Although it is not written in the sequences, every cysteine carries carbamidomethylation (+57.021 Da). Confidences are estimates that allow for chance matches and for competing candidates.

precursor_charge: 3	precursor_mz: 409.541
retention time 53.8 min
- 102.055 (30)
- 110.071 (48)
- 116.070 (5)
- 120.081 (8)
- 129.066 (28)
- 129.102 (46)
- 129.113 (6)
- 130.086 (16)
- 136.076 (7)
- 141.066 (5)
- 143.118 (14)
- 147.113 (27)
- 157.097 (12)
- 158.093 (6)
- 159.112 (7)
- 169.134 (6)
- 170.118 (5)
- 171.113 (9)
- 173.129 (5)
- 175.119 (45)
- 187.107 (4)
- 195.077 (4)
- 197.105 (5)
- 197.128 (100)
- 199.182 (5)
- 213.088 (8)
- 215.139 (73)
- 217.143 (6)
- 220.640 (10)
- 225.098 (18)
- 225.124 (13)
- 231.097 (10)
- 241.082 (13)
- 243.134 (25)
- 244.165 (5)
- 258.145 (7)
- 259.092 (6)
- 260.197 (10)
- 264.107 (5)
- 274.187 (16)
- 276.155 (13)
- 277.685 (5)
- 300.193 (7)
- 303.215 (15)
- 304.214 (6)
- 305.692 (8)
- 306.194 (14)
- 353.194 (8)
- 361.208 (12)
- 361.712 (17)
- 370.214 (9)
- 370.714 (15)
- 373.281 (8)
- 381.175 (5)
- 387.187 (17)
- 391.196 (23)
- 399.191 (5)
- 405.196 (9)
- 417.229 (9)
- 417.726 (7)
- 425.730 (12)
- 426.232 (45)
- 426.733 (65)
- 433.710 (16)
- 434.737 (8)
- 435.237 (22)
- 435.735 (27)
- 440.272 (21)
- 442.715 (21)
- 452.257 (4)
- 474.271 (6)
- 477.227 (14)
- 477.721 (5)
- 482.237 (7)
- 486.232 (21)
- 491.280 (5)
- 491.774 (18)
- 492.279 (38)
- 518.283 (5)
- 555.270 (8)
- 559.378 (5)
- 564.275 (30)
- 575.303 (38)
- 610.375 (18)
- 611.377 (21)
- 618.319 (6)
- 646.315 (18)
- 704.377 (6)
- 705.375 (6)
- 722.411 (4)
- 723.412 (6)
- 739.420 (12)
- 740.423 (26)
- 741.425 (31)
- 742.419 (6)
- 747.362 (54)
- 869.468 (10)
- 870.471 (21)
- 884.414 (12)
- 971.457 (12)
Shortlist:
  VGVSHTNEEVR 99%
Modifications: none
Formula: C50H83N17O19
Share of listed intensity explained: 25%
Bond coverage: 8 of 10
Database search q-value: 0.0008
Source protein: Cytochrome c1, heme protein, mitochondrial (CYT1, P07143)
Location: 116-126
Organism: Saccharomyces cerevisiae
Order not shown by the fragments: N7-E9
Peaks accounted for: imm(E) at 102.055, imm(H) at 110.071, a2 at 129.102, imm(R) at 129.113, b2 at 157.097, y1-17 at 158.093, y1 at 175.119, y2 at 274.187, y7-18^2 at 433.710, y7^2 at 442.715, y8-17^2 at 477.721, y8^2 at 486.232, y10-18^2 at 555.270, y10^2 at 564.275, y5 at 646.315, y6 at 747.362, y7 at 884.414, y8 at 971.457

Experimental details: organism=Saccharomyces cerevisiae. The study asks how assembly of respiratory complex IV and ATP synthase (complex V) is coordinated in yeast mitochondria, identifying the protein Mra1 as a brake on complex IV assembly. Mitochondria from wild-type and knockout yeast were analysed by complexome profiling (blue-native gel slices) and by differential label-free proteomics of triplicate mitochondrial preparations. Recorded for this sample: material: mitochondria. Protease: trypsin. Measurements were performed with Orbitrap Exploris 480 as the instrument.